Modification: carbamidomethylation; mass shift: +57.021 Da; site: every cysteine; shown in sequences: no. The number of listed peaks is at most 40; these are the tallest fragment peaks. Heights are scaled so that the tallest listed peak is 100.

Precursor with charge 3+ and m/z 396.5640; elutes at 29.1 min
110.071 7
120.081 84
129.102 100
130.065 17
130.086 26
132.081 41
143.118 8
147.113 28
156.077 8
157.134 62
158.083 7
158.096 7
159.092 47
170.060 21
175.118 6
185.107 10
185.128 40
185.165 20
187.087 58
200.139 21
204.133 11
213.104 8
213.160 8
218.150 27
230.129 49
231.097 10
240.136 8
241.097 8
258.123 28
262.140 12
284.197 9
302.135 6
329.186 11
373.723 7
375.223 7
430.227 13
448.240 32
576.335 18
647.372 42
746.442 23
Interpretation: AWALVAKTEAK
Certainty: confident, 99%
Modified residues: none; Elemental formula: C55H90N14O15; Bonds covered: 7 of 10; Precursor neutral mass: 1186.670 Da; Residues the ladder does not order: A1-W2, A3-L4, T8-E9
Annotated peaks: 147.113 is y1 +K | 218.150 is y2 +A | 448.240 is y4 +TE | 576.335 is y5 +K | 647.372 is y6 +A | 746.442 is y7 +V | 373.723 is y7 2+ | 258.123 is b2 +AW | 129.102 is y1-H2O | 130.086 is y1-NH3 | 200.139 is y2-H2O | 329.186 is y3-H2O | 430.227 is y4-H2O | 230.129 is a2 | 284.197 is int. ALV | 302.135 is int. TEA | 159.092 is immonium W

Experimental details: Sample details: run type: standard. Precursor fragmentation: HCD. The sample consists of synthetic peptides.